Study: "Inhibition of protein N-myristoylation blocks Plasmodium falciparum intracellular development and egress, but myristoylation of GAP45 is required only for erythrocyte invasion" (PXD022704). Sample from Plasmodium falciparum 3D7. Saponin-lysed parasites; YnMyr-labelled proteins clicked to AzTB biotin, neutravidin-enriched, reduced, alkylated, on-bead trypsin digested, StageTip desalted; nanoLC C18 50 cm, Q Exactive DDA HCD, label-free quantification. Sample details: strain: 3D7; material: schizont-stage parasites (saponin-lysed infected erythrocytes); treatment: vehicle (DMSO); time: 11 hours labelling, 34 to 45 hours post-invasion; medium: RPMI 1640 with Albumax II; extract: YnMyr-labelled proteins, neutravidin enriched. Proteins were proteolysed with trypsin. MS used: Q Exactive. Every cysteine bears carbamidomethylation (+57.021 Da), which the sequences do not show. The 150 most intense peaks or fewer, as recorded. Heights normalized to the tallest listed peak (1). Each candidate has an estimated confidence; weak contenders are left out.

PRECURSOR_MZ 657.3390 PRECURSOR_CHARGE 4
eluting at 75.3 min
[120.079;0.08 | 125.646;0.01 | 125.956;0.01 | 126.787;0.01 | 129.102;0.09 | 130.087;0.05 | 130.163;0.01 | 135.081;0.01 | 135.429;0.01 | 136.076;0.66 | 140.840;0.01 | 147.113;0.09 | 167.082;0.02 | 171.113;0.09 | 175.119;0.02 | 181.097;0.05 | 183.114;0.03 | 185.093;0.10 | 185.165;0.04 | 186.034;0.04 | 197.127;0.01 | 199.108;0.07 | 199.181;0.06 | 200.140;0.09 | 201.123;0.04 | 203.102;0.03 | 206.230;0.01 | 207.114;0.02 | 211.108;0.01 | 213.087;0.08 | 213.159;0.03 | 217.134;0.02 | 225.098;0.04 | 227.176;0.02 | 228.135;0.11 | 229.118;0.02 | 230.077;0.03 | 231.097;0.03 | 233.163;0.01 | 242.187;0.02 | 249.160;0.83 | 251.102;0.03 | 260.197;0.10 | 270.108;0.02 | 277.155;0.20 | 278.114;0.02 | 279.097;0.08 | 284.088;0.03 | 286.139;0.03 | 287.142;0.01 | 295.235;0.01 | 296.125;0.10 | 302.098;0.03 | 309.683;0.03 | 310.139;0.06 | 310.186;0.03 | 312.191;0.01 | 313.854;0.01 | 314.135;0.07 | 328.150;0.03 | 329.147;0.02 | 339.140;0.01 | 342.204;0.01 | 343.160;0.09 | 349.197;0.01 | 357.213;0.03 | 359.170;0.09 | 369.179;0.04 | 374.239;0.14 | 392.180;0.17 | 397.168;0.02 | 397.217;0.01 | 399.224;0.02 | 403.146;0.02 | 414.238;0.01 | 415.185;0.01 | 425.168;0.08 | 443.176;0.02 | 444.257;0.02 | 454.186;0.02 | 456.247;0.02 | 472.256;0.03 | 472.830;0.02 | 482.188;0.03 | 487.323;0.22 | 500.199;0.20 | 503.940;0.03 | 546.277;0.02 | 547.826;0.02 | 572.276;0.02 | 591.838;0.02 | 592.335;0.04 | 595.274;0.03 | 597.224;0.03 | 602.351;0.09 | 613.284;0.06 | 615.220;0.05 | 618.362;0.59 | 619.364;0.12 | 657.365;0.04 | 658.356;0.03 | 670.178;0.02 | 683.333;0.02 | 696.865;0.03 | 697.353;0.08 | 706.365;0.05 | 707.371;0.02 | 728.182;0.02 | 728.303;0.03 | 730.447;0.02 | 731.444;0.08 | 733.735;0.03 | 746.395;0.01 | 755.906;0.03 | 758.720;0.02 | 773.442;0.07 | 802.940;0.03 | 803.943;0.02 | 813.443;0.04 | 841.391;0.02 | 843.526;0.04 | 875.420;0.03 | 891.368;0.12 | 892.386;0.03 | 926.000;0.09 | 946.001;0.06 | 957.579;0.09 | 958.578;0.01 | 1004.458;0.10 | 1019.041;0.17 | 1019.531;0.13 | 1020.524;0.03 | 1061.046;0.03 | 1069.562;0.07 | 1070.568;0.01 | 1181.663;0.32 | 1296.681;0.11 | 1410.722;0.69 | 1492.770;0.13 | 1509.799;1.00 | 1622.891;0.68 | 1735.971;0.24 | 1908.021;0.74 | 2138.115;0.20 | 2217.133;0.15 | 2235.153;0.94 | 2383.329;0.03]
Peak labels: 147.113: y1, 260.197: y2, 374.239: y3, 487.323: y4, 602.351: y5, 730.447: y6, 843.526: y7, 957.579: y8, 547.826: y9(2+), 1181.663: y10, 1296.681: y11, 1410.722: y12, 1509.799: y13, 503.940: y13(3+), 1622.891: y14, 1735.971: y15, 926.000: y16(2+), 1908.021: y17, 1019.041: y18(2+), 2138.115: y19, 1069.562: y19(2+), 2235.153: y20, 277.155: b2, 392.180: b3, 891.368: b8, 1004.458: b9, 129.102: y1-18, 130.087: y1-17, 242.187: y2-18, 357.213: y3-17, 696.865: y12-18(2+), 697.353: y12-17(2+), 1492.770: y13-17, 746.395: y13-18(2+), 802.940: y14-18(2+), 946.001: y17-17(2+), 1061.046: y19-17(2+), 2217.133: y20-18, 572.276: b5-18, 249.160: a2, 171.113: PT-28 internal, 181.097: PT-18 internal, 185.093: DP-28 internal, 185.165: IV-28 internal, 199.108: PT internal, 199.181: II-28 internal, 200.140: NL-28 internal, 201.123: DI-28 internal, 203.102: TE-28 internal, 213.087: DP internal, 213.159: IV internal, 225.098: SH internal, 227.176: II internal, 228.135: NL internal, 229.118: DI internal, 230.077: ND internal, 231.097: TE internal, 251.102: YD-28 internal, 279.097: YD internal, 284.088: EGD-18 internal, 286.139: GDI internal, 296.125: DPT-18 internal, 302.098: EGD internal, 310.139: PTE-18 internal, 314.135: DPT internal, 328.150: PTE internal, 329.147: VND internal, 339.140: SHN internal, 342.204: DII internal, 343.160: DIN internal, 399.224: GDII internal, 403.146: TEGD internal, 415.185: EGDI internal, 443.176: DPTE internal, 456.247: DINL internal, 500.199: PTEGD internal, 613.284: PTEGDI internal, 136.076: immonium Y, 958.578: y8 isotope
Possible sequences:
1. LYDPTEGDIIVNDSHNLKDINLK: 99%
Modifications: none
Molecular formula: C115H184N30O40
Explained intensity: 81%
From protein: Multidrug resistance protein 1 (PF3D7_0523000, Q7K6A5)
Protein positions: 429-451
Order not fixed by the main ion series: L1-Y2